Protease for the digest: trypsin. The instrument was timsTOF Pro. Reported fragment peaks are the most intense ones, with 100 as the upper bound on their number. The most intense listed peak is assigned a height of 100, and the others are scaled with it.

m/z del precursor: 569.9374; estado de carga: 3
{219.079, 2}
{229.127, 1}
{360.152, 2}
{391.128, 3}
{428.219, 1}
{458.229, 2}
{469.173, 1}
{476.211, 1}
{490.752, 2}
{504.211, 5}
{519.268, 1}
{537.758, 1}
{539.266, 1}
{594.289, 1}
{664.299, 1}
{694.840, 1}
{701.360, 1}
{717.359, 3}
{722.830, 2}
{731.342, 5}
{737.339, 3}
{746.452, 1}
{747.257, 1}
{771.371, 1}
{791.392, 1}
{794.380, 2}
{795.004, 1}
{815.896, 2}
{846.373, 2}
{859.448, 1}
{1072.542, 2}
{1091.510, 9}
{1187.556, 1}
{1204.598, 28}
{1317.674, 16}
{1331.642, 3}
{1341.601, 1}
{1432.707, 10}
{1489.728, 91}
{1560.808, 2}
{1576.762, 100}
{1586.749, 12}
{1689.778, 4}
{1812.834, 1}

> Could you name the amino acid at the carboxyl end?
Arginine, written R.

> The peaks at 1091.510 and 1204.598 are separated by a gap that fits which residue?
Gap 113.088: leucine or isoleucine (L/I), residue mass 113.084.

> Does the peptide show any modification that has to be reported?
No modifications to list.

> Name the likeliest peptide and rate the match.
  MSGDIIDTFNRPDAR, probability 99%

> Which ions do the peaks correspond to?
458.23: y(4)
1091.51: y(9)
1204.60: y(10)
1317.67: y(11)
1432.71: y(12)
1489.73: y(13)
1576.76: y(14)
219.08: b(2)
391.13: b(4)
504.21: b(5)
229.13: y(2)-17
537.76: y(9)-17^2+
1187.56: y(10)-17
594.29: y(10)-17^2+
722.83: b(13)-18^2+
476.21: a(5)

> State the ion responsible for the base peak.
m/z 1576.762 is identified as y(14), representing the last 14 residues (SGDIIDTFNRPDAR), charge 1+.

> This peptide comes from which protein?
Alpha-galactosidase (PDIGIT_LOCUS11921, A0A9W4UPK4), residues 210 to 224.

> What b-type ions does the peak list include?
b2, b4 and b5.